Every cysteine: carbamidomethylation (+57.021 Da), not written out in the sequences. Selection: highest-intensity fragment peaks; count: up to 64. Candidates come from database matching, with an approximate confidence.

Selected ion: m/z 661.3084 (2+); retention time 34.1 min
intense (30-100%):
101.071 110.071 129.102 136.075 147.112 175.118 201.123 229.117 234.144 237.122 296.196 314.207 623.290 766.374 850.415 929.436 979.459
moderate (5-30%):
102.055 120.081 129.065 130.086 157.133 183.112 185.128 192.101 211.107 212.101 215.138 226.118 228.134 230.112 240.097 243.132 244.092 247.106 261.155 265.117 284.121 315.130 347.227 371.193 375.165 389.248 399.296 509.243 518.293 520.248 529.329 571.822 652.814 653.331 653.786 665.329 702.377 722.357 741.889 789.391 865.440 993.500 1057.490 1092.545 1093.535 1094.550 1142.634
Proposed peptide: YTQYTM(ox)ETLR
Est. probability: 99%
PTMs: oxidation on M6
Theoretical neutral mass: 1320.6020 Da
Bond coverage: 7 of 9
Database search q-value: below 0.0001
Measured neutral mass: 1320.602 Da
Ions assigned: 136.075 (Imm-Y); 929.436 (y7); 175.118 (y1); 101.071 (Imm-Q); 766.374 (y6); 237.122 (a2); 865.440 (y7-CH4SO); 520.248 (y8-H2O^2); 1057.490 (y8); 702.377 (y6-CH4SO); 993.500 (y8-CH4SO); 247.106 (b2-H2O); 375.165 (b3-H2O); 1094.550 (y9-CH4SO); 265.117 (b2); 665.329 (y5); 518.293 (y4); 102.055 (Imm-E); 389.248 (y3)

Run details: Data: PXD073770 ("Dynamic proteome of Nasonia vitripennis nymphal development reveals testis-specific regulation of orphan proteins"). The sample analysed here came from Nasonia vitripennis. enzyme=trypsin. Spectrometer: Q Exactive HF.